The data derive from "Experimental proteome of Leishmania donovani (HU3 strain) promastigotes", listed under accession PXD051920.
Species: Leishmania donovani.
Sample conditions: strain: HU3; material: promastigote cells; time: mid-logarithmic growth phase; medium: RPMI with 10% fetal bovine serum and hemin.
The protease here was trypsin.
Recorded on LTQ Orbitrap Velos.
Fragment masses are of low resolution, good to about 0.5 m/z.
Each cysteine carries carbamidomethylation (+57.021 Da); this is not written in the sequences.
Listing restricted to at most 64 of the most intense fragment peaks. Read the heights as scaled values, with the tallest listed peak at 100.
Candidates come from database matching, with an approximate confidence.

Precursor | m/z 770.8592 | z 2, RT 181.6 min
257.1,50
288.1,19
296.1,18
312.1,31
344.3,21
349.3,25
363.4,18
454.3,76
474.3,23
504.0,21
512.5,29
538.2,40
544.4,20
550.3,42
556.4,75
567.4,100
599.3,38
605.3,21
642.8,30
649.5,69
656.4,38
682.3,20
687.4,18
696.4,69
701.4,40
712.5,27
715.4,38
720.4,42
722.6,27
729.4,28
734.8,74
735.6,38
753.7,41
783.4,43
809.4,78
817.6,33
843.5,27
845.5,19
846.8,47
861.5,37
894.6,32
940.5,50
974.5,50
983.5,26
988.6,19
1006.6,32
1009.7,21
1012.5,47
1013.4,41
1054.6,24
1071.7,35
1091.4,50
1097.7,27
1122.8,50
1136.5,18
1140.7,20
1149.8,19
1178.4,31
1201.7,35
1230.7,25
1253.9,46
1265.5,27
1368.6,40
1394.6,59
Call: SSIIEAMIQ[+0.9840]CMEK 99%
Mods: deamidation on Q9
Formula: C63H109N15O23S3
Intensity explained: 21%
Stretches of unproven order: S1-I3, E5-A6, C10-E12
Peak identities: 288.1 [b3] | 512.5 [b5-H2O] | 567.4 [y4] | 696.4 [y5] | 809.4 [y6] | 845.5 [b8] | 940.5 [y7] | 974.5 [b9] | 1140.7 [y9] | 1394.6 [b12]